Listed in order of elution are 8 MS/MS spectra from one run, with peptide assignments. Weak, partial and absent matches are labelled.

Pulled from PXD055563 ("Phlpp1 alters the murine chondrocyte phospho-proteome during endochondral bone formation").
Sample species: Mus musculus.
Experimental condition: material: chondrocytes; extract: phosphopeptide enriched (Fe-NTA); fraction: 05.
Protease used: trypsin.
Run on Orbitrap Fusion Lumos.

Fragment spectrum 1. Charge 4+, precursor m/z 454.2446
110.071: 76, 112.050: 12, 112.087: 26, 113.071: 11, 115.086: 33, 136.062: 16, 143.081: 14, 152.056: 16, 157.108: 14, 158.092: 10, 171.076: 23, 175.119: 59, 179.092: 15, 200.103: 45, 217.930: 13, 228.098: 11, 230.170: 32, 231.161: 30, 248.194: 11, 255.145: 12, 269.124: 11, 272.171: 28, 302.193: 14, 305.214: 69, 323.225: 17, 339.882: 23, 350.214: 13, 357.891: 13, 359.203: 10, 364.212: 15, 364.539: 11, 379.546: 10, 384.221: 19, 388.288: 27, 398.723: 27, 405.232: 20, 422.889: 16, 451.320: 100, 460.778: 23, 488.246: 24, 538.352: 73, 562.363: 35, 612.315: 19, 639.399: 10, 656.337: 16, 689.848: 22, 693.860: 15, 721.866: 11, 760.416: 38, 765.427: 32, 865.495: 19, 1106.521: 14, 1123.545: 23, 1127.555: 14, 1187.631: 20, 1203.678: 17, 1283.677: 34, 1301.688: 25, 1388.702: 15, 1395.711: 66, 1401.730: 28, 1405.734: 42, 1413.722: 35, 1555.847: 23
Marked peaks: 451.320 is y1, 110.071 is Imm-H, 305.214 is intact tag, 562.363 is a2, 231.161 is b1 2+, 398.723 is b4-H3PO4 2+, 112.087 is Imm-R-NH3, 460.778 is y5 2+, 364.212 is b3 2+
Leading candidate: (+304.21)-REHS(+79.97)PSREK(+304.21) 0.98

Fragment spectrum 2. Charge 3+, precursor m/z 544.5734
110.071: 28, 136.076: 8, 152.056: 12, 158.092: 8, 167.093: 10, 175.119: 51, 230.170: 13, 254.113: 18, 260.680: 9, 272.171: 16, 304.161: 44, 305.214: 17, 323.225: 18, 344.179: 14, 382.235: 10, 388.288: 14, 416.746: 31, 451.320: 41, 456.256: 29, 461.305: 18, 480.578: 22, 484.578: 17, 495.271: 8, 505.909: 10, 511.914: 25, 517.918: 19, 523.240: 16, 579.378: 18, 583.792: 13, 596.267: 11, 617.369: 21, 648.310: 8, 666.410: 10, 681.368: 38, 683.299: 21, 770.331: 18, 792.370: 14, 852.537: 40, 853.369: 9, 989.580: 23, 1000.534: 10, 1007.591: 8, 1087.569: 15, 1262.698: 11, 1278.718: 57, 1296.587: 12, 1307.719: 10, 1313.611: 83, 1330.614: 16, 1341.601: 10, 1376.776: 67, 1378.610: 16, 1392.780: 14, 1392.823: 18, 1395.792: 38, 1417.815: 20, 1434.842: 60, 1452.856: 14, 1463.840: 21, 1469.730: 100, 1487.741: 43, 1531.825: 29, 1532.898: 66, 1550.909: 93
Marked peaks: 175.119 is y1, 304.161 is y2, 511.914 is prec-H3PO4 3+, 617.369 is b3-H3PO4, 683.299 is y5, 770.331 is y6, 305.214 is intact tag, 523.240 is prec-CH4SO 3+, 596.267 is y4, 853.369 is y7-CH4SO, 158.092 is y1-NH3, 136.076 is Imm-Y
Leading candidate: (+304.21)-RS(+79.97)SM(+15.99)SSYEER 0.45; or (+304.21)-RSS(+79.97)M(+15.99)SSYEER 0.40
The site of the modification is ambiguous.

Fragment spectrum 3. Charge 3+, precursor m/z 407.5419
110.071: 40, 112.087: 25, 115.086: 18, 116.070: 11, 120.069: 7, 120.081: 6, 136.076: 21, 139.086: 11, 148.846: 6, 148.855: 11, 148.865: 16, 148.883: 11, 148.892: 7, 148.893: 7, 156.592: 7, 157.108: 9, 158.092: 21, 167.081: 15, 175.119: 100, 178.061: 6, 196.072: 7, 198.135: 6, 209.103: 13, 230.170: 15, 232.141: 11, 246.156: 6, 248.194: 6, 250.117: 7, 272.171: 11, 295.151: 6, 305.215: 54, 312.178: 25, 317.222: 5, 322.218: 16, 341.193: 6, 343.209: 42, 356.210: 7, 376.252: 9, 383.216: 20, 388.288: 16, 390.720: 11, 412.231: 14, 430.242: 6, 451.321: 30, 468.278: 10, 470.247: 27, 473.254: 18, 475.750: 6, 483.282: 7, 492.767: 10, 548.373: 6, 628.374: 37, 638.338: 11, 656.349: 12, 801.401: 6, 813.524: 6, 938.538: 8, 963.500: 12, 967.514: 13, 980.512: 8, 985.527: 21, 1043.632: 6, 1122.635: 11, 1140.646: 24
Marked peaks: 175.119 is y1, 305.215 is intact tag, 343.209 is y3, 112.087 is Imm-R-NH3, 136.076 is Imm-Y, 158.092 is y1-NH3, 412.231 is y4-H3PO4, 390.720 is b4-H3PO4 2+, 468.278 is b1, 157.108 is y1-H2O, 356.210 is b3 2+, 246.156 is y2
Leading candidate: (+304.21)-YSRS(+79.97)PAR 0.90; or (+304.21)-YS(+79.97)RSPAR 0.10
The site of the modification is ambiguous.

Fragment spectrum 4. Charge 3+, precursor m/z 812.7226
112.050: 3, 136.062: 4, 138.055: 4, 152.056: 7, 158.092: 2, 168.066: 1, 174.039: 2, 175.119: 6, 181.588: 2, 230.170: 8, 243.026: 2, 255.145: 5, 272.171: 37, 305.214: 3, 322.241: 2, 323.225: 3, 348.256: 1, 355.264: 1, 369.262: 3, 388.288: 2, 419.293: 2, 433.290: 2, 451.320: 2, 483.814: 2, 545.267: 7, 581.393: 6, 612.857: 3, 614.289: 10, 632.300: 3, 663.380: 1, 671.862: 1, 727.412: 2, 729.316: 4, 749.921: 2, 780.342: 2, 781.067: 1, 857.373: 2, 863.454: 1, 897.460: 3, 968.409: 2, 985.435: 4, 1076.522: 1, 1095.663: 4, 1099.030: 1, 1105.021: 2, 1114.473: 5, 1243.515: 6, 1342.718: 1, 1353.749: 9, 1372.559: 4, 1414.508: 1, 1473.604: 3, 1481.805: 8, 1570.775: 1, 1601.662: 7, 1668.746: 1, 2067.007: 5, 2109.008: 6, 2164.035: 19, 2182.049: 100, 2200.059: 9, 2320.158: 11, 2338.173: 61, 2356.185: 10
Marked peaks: 272.171 is y2, 614.289 is y6-H3PO4, 1353.749 is b7, 1481.805 is b8, 1601.662 is y15-H3PO4, 545.267 is y5, 175.119 is y1, 1243.515 is y11-H3PO4, 255.145 is y2-NH3, 1114.473 is y10-H3PO4, 2067.007 is b14-H3PO4, 1372.559 is y12-H3PO4, 985.435 is y9-H3PO4, 729.316 is y7-H3PO4, 1095.663 is b5, 305.214 is intact tag, 612.857 is b6 2+, 1473.604 is y13-H3PO4, 897.460 is b11-H3PO4 2+, 369.262 is b1 2+, 483.814 is b4 2+, 158.092 is y1-NH3, 433.290 is b3 2+, 857.373 is y8-H3PO4
Leading candidate: (+304.21)-K(+304.21)GATEEEQQDS(+79.97)GSEPR 0.99

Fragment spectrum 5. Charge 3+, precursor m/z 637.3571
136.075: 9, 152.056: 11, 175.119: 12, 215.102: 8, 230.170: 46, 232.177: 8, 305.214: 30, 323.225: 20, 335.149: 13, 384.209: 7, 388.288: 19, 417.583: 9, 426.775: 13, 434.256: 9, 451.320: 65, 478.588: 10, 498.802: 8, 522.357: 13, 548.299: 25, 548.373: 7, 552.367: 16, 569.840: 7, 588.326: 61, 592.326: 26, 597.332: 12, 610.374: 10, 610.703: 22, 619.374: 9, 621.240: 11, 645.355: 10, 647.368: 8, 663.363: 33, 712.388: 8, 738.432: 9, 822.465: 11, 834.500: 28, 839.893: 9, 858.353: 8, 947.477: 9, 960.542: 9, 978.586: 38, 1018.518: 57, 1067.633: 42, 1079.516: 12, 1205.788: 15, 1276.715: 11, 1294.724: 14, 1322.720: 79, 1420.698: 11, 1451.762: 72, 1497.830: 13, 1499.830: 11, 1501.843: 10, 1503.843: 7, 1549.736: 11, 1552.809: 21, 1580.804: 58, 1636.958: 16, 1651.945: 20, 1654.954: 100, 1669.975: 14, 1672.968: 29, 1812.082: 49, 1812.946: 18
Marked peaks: 451.320 is y1, 978.586 is b4-H3PO4, 305.214 is intact tag, 834.500 is y5, 522.357 is y2, 426.775 is b2 2+, 960.542 is y7-H3PO4
Leading candidate: (+304.21)-K(+304.21)DGS(+79.97)PSQAK(+304.21) 0.80; or (+304.21)-K(+304.21)DGSPS(+79.97)QAK(+304.21) 0.10
The site of the modification is ambiguous.

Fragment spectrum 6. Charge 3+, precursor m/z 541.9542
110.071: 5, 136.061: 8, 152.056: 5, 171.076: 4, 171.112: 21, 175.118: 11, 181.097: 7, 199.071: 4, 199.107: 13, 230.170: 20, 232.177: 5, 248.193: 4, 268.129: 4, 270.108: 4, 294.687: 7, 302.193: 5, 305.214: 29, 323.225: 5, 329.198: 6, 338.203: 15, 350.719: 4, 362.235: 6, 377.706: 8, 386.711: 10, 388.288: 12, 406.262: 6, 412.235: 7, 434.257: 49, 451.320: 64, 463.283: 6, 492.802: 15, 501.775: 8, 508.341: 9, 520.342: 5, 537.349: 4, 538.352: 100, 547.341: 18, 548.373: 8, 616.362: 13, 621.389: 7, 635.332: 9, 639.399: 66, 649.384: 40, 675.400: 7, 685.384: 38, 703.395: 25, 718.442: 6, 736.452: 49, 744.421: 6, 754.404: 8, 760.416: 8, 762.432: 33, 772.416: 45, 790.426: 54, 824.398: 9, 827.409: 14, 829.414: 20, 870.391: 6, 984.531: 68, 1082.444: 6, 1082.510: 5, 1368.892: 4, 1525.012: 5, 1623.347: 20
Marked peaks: 538.352 is y2, 639.399 is y3, 451.320 is y1, 790.426 is b5-H3PO4, 736.452 is y4, 434.257 is b1, 305.214 is intact tag, 703.395 is b4-H3PO4, 171.112 is internal-PT-CO, 547.341 is b2, 199.107 is internal-PT, 616.362 is b3-H3PO4, 621.389 is y3-H2O, 181.097 is internal-PT-H2O, 406.262 is a1, 870.391 is b5-H2O, 718.442 is y4-H2O, 520.342 is y2-H2O
Leading candidate: (+304.21)-EIS(+79.97)SSPTSK(+304.21) 0.55; or (+304.21)-EISSS(+79.97)PTSK(+304.21) 0.25; or (+304.21)-EISS(+79.97)SPTSK(+304.21) 0.15
The site of the modification is ambiguous.

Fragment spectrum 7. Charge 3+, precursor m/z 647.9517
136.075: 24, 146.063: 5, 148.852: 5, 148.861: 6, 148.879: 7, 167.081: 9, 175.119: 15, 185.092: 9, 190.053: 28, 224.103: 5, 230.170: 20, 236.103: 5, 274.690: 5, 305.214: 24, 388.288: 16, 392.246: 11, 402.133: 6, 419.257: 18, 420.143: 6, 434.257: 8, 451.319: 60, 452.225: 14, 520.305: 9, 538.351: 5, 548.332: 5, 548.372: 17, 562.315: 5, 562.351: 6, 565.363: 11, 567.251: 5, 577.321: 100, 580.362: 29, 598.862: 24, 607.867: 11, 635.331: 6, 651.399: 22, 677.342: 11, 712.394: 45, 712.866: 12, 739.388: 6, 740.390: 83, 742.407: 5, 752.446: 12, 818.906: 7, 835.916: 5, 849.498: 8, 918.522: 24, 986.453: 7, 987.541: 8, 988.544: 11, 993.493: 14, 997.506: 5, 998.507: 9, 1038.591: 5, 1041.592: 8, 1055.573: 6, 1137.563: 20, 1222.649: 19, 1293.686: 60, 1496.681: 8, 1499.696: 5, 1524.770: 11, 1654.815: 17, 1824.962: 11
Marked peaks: 577.321 is y7 2+, 1293.686 is y9-H3PO4, 190.053 is b1, 136.075 is Imm-Y, 305.214 is intact tag, 1222.649 is y8-H3PO4, 1654.815 is y12-H3PO4, 175.119 is y1, 452.225 is y3, 712.866 is y10-H3PO4 2+, 420.143 is b3, 402.133 is b3-H2O, 567.251 is y4
Leading candidate: (+42.01)-M(+15.99)ETMAS(+79.97)PGK(+304.21)DNYR 0.99

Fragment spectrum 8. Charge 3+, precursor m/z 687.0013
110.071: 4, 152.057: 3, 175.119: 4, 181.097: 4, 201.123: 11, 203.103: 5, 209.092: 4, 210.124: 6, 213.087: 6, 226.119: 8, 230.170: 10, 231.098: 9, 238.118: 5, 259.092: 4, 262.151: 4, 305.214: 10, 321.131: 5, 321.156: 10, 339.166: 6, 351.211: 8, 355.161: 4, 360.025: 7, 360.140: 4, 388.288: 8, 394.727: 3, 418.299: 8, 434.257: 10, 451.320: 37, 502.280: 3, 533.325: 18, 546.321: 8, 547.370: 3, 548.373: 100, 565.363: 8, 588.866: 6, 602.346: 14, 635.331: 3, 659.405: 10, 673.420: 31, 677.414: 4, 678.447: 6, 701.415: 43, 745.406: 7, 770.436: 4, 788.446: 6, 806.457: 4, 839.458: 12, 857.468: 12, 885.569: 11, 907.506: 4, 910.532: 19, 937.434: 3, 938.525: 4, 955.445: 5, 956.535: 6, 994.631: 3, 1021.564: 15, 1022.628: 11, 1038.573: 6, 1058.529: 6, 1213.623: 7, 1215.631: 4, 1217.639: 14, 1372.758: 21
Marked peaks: 548.373 is y2, 701.415 is b4-H3PO4, 451.320 is y1, 533.325 is b2, 602.346 is b3-H3PO4, 305.214 is intact tag, 434.257 is b1, 659.405 is y3-H2O, 788.446 is b5-H3PO4, 955.445 is b6-H3PO4, 677.414 is y3, 907.506 is y5, 806.457 is y4, 360.140 is internal-TEE, 394.727 is y4-H2O 2+
Leading candidate: (+304.21)-EVS(+79.97)VSS(+79.97)VTEEPK(+304.21) 0.85; or (+304.21)-EVS(+79.97)VS(+79.97)SVTEEPK(+304.21) 0.10
The site of the modification is ambiguous.